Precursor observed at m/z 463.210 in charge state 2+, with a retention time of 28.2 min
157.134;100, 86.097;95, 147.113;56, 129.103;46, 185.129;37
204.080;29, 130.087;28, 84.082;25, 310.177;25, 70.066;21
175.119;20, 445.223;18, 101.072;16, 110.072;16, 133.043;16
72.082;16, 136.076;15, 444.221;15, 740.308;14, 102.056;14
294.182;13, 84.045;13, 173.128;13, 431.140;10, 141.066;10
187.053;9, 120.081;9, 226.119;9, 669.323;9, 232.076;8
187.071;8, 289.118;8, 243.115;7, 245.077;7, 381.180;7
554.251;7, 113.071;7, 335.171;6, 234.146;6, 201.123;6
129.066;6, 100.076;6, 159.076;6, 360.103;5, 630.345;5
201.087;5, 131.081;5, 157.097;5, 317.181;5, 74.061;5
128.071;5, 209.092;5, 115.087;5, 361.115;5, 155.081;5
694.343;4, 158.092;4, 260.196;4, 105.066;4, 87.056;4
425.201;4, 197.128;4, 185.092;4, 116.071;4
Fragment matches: 86.097 [L/I immonium]; 147.113 [y1+]; 129.103 [y1-H2O+]; 204.080 [a2+]; 130.087 [y1-NH3+]; 84.082 [K-NH3 immonium]; 133.043 [a1+]; 102.056 [E immonium]; 84.045 [E-H2O immonium]; 232.076 [b2+]; 381.180 [y3+]; 234.146 [y2+]; 630.345 [y6-CH4SO+]; 317.181 [y3-CH4SO+]; 361.115 [b3+]; 694.343 [y6+]
Possible identities:
1. C[Carbamidomethyl]AEAIM[Oxidation]SK [very high, 99%]
PTMs: carbamidomethylation on C1 and oxidation on M6
Formula: C36H64N10O14S2
Explained intensity: 40%
Cleavages seen: 5 of 7
Organism: Caenorhabditis elegans
Neutral mass: 924.405 Da
Order taken from the database: C1-A2, A4-I5

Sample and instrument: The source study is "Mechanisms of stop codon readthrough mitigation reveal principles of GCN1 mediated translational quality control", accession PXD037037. Species in the dataset: Caenorhabditis elegans and Homo sapiens. Digested with trypsin. The instrument in this experiment was Q Exactive HF; ions were fragmented by HCD.